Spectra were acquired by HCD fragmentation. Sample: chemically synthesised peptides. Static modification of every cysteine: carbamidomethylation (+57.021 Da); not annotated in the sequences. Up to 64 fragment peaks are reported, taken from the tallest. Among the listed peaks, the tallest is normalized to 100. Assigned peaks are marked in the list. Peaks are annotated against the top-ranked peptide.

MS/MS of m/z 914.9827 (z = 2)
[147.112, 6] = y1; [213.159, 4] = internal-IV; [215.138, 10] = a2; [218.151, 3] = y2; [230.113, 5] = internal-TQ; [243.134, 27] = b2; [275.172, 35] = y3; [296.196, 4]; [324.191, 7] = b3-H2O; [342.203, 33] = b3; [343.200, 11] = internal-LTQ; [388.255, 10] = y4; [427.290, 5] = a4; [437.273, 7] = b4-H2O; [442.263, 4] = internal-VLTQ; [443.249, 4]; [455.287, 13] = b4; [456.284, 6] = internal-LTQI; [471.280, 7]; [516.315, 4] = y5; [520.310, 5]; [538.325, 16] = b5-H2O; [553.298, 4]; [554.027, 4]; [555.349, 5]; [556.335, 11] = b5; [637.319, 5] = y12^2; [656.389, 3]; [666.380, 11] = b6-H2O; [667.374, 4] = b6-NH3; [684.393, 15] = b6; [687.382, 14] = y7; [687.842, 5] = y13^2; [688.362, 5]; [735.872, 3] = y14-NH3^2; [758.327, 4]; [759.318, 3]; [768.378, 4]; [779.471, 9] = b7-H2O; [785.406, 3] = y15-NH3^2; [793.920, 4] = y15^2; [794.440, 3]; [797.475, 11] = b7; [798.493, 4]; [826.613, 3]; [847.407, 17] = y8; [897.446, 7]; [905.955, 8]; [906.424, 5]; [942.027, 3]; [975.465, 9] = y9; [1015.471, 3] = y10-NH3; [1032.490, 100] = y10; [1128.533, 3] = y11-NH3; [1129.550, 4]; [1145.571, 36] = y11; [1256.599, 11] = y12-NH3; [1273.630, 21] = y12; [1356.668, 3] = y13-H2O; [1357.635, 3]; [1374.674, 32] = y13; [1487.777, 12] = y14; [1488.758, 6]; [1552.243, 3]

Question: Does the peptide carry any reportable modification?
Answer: Modifications to report: none.

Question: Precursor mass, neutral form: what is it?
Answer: In daltons, 1827.951, from (m/z − 1.00728) × 2.

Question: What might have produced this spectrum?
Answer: EIVLTQIGQCGNQIGAK
Conf.: 99%
Alternative assignments: none close

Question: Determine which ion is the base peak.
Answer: Peak at m/z 1032.490, assigned y10: the last 10 residues (GQCGNQIGAK), charge 1+.

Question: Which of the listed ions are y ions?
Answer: y1, y2, y3, y4, y5, y7, y8, y9, y10, y11, y12, y13, y14 and y15.

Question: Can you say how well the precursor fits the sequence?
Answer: The calculated value is m/z 914.9829, and the resulting error is -0.2 ppm.